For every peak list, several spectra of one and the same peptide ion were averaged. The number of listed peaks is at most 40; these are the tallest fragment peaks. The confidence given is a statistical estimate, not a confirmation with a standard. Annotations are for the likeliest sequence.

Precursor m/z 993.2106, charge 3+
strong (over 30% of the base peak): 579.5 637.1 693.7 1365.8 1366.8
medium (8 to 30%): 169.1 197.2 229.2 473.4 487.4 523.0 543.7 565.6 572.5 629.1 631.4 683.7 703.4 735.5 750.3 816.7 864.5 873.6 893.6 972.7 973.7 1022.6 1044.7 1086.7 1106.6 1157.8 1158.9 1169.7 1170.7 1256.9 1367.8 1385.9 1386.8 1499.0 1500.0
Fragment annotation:
| m/z | ion |
|---|---|
| 631.4 | y5 |
| 893.6 | y7 +FD |
| 1022.6 | y8 +E |
| 1169.7 | y9 +F |
| 1365.8 | y11 +PV |
| 683.7 | y11(2+) |
| 703.4 | b6 |
| 816.7 | b7 +L |
| 873.6 | b8 +G |
| 972.7 | b9 +V |
| 693.7 | b13(2+) |
| 1500.0 | b14 +L |
| 750.3 | b14(2+) |
| 1170.7 | y9+i |
| 1366.8 | y11+i |
Suggested sequence: IPHLLELGVN(+0.98)AVELLPVFEFDELELK
Probability correct: 0.99
Next best: nothing close
Formula: C141H221N29O41; Calculated monoisotopic mass: 2976.6100 Da; Cleavages seen: 11 of 25; Order not fixed by the main ion series: I1-E6, N10-E13, P16-V17, F20-D21, E22-K26

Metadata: The material is from Zea mays. Fragment ions were generated by HCD. Fragment m/z values are accurate only to about 0.5.